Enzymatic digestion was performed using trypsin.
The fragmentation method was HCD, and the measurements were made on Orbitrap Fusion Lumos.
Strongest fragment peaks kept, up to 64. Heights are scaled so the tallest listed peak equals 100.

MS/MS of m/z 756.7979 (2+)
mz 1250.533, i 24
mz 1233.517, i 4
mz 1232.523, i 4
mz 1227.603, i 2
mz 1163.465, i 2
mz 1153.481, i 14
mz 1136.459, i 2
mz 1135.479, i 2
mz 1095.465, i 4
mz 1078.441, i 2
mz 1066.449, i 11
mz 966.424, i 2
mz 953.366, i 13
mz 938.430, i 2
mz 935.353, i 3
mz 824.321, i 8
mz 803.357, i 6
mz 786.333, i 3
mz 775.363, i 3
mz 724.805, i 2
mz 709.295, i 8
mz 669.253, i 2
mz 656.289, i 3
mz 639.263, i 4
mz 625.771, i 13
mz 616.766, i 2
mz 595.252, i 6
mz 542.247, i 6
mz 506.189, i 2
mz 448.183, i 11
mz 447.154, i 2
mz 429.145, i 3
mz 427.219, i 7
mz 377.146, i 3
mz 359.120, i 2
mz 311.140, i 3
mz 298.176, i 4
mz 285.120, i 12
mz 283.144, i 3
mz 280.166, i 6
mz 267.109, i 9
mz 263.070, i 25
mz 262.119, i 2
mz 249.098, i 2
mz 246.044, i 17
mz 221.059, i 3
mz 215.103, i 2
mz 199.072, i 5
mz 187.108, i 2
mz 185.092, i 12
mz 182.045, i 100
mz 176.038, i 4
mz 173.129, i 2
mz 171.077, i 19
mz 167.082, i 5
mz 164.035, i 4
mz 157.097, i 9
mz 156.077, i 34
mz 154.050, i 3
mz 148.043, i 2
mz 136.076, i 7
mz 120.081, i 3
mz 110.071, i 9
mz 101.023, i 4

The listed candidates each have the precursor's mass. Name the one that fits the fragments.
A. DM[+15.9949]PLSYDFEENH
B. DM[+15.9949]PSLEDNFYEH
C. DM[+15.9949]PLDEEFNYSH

B, which is DM[+15.9949]PSLEDNFYEH. Matched b and y ion counts: 6 for A, 13 for B and 5 for C.

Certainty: 99%
Identified fragments: 156.077 is y1 | 263.070 is b2 | 1250.533 is y10 | 1153.481 is y9 | 625.771 is y10^2 | 953.366 is y7 | 185.092 is internal PS | 285.120 is y2 | 1066.449 is y8 | 448.183 is y3 | 157.097 is internal PS-28 | 110.071 is imm. H | 267.109 is y2-18 | 824.321 is y6 | 709.295 is y5 | 427.219 is internal PSLE | 136.076 is imm. Y | 595.252 is y4 | 542.247 is internal PSLED | 280.166 is internal PSL-18 | 167.082 is internal PS-18 | 199.072 is b2-64 | 1233.517 is y10-17 | 298.176 is internal PSL | 1232.523 is y10-18 | 656.289 is internal PSLEDN | 120.081 is imm. F | 377.146 is internal DNF | 429.145 is b4-18 | 935.353 is y7-18 | 311.140 is internal FY | 283.144 is internal FY-28 | 262.119 is internal NF | 724.805 is p-64^2 | 1135.479 is y9-18 | 359.120 is internal EDN | 447.154 is b4 | 1136.459 is y9-17 | 506.189 is internal EDNF | 616.766 is y10-18^2